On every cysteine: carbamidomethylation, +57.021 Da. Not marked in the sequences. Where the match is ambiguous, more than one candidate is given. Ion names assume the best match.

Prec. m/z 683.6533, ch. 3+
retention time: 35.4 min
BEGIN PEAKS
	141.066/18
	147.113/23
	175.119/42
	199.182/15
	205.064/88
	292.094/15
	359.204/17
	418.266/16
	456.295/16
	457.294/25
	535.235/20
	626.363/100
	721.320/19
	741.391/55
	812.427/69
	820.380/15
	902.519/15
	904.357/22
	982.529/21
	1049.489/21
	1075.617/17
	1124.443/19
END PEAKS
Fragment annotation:
175.12 y1
359.20 y3
626.36 y6
741.39 y7
812.43 y8
904.36 b8
982.53 y10
1124.44 b10
Peptide matches:
#1 HGEHQDAEYGLADGPLSPR	0.90
Mods: none
Chemical formula: C87H129N27O31
Theoretical neutral mass: 2047.9348 Da
Mass error: +1.6 ppm
Explained intensity: 52%
Cleavages seen: 8 of 18
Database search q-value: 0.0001
Measured neutral mass: 2047.938 Da
Order not shown by the fragments: H1-E8, G14-L16, S17-P18

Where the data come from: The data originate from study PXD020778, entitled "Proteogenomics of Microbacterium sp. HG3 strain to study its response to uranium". Origin (species): Microbacterium sp. Conditions of this sample: strain: HG3. Proteins were proteolysed with trypsin. The experiment used Q Exactive HF as its mass spectrometer.